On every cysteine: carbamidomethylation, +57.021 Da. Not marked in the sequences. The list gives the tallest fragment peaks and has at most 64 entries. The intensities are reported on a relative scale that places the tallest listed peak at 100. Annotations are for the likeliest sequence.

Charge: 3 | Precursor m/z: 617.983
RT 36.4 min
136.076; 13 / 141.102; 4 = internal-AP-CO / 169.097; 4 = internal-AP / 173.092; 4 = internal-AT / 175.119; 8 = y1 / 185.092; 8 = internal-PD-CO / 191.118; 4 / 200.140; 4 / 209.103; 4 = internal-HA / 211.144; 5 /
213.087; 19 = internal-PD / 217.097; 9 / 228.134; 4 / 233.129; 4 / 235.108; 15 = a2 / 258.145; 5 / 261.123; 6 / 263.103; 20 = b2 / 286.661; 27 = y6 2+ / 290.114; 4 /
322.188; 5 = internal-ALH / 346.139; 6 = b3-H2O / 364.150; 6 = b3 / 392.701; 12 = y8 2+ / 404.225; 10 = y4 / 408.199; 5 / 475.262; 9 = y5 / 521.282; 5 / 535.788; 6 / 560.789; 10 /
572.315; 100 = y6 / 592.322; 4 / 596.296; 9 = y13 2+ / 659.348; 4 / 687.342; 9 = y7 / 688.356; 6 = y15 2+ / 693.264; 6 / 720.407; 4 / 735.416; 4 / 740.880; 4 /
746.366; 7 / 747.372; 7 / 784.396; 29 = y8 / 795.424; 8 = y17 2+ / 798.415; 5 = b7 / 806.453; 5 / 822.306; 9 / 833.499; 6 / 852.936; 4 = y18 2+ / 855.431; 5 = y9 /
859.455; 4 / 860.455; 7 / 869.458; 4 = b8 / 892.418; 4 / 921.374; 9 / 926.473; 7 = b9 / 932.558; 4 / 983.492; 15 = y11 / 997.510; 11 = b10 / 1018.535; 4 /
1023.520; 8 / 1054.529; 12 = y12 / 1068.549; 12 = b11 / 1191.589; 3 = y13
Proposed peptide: FDTLALHAGAAPDPATGAR
ID confidence: 99%
Also possible: none found
PTMs: none | Chemical formula: C81H126N24O26 | Backbone bonds with an ion: 15 of 18 | From protein: O-Acetylhomoserine sulfhydrylase (metY1, Q0KC18) | Location: 6-24 | Organism: Cupriavidus necator
Another precursor seems to contribute: LTHLPTGIVVECQDDR (3+), giving y5 693.264, b7 720.407, y6 822.306, y7 921.374, b9 932.558

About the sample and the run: The sample was obtained from Cupriavidus necator H16. Experimental condition: strain: H16 (DSM 428); genome: GCA_000009285.2; material: whole cells; setting: chemostat steady state; medium: minimal medium, ammonium limitation (fructose carbon source); dilution rate: 0.25 per hour. The digesting enzyme was trypsin. MS instrument: Q Exactive HF | fragmentation: HCD.